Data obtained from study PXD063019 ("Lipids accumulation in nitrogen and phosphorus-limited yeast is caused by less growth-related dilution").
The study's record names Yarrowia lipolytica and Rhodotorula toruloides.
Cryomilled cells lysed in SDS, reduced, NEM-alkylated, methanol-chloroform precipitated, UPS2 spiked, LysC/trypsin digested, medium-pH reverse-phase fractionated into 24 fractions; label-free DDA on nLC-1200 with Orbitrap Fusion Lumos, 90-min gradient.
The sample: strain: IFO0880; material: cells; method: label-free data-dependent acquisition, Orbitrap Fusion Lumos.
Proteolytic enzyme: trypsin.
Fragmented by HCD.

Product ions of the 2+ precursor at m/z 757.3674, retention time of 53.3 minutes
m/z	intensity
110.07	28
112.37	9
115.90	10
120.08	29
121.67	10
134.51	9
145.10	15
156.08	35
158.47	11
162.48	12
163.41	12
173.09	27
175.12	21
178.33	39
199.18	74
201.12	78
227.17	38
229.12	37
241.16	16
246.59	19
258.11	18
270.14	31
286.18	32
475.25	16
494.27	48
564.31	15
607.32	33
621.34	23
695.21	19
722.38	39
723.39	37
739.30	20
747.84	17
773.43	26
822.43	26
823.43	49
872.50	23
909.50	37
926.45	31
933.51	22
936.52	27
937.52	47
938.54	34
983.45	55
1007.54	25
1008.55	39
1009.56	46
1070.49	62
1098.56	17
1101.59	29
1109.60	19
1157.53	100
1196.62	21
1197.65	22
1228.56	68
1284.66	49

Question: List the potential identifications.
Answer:
1. TALASSGGFDSPTFR, 0.99

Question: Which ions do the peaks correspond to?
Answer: 120.08 [imm(F)], 145.10 [a2], 173.09 [b2], 175.12 [y1], 286.18 [b3], 607.32 [y5], 926.45 [y8], 983.45 [y9], 1070.49 [y10], 1157.53 [y11], 1228.56 [y12]

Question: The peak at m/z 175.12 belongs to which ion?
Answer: It is y1 at m/z 175.12: the last residue (R), charge 1+.

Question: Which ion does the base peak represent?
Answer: m/z 1157.53: y11, the last 11 residues (SSGGFDSPTFR), charge 1+.

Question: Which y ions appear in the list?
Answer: y1, y5, y8, y9, y10, y11 and y12.

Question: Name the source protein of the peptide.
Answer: UTP--glucose-1-phosphate uridylyltransferase (FGENESH: predicted gene_17.195, A0A0K3CVX1, Rhodotorula toruloides), residues 858 to 872 (other genes whose proteins hold it: 1).